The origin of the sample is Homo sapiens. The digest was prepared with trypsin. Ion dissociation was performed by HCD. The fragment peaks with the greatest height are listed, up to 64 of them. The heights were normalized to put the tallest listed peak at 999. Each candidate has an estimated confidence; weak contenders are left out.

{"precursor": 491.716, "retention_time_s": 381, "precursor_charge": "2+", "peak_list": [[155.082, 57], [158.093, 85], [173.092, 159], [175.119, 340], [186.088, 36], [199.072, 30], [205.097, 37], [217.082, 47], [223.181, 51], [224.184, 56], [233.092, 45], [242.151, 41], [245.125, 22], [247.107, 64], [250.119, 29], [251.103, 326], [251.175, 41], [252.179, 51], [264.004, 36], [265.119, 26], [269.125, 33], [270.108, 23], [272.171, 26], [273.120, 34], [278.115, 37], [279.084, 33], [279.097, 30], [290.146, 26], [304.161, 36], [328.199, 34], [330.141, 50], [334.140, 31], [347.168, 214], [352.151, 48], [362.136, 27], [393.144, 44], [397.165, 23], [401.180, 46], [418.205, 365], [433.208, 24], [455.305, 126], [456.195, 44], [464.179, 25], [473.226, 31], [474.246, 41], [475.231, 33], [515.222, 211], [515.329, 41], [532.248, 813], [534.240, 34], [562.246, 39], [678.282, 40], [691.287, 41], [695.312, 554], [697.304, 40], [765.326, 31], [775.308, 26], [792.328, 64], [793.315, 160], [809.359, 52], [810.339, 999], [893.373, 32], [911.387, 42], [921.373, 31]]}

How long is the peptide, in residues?
Length: 9 residues.

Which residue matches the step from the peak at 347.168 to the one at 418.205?
With a residue mass of 71.037, alanine (A) matches the gap of 71.037.

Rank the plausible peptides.
ATN(+0.98)YNAGDR, probability 99%

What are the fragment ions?
155.082 → b(2)-18
158.093 → y(1)-17
173.092 → b(2)
175.119 → y(1)
186.088 → internal NA
199.072 → internal TN(+0.98)-18
217.082 → internal TN(+0.98)
250.119 → internal YN-28
251.103 → internal N(+0.98)Y-28
270.108 → b(3)-18
273.120 → y(2)-17
278.115 → internal YN
279.097 → internal N(+0.98)Y
290.146 → y(2)
330.141 → y(3)-17
347.168 → y(3)
393.144 → internal N(+0.98)YN
401.180 → y(4)-17
418.205 → y(4)
456.195 → y(8)^2+
464.179 → internal N(+0.98)YNA
515.222 → y(5)-17
532.248 → y(5)
678.282 → y(6)-17
695.312 → y(6)
792.328 → y(7)-18
793.315 → y(7)-17
810.339 → y(7)
893.373 → y(8)-18
911.387 → y(8)

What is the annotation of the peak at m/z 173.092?
m/z 173.092: b(2), the first 2 residues (AT), charge 1+.